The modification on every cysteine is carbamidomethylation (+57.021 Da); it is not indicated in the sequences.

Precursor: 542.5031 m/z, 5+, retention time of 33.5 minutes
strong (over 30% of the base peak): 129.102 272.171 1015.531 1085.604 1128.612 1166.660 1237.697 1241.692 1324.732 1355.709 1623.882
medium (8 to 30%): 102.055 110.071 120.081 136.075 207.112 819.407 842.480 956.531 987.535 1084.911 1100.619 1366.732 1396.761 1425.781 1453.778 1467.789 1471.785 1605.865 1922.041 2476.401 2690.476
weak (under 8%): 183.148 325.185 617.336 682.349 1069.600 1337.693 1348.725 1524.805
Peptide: RVAPEEHPVLLTEAPLNPKANREK (confidence 99%)
Calculated monoisotopic mass: 2707.4769 Da | Matched intensity: 65% | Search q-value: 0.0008 | Observed mass: 2707.479 Da
Fragment matches:
617.336,y5
842.480,y7
956.531,y8
1069.600,y9
1166.660,y10
1237.697,y11
1366.732,y12
1467.789,y13
682.349,b6
819.407,b7
1015.531,b9
1128.612,b10
1241.692,b11
1471.785,b13
129.102,y1-H2O
1348.725,y12-H2O
120.081,b2-NH3++
1324.732,b12-H2O
1453.778,b13-H2O
1524.805,b14-H2O
987.535,a9
1100.619,a10
325.185,internal-PLN
102.055,E immonium
110.071,H immonium

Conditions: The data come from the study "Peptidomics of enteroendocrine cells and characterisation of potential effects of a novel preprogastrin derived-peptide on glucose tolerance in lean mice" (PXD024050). The sample material stems from Mus musculus. Data were acquired on peptides that had not been treated with a protease. The spectra were recorded on Q Exactive.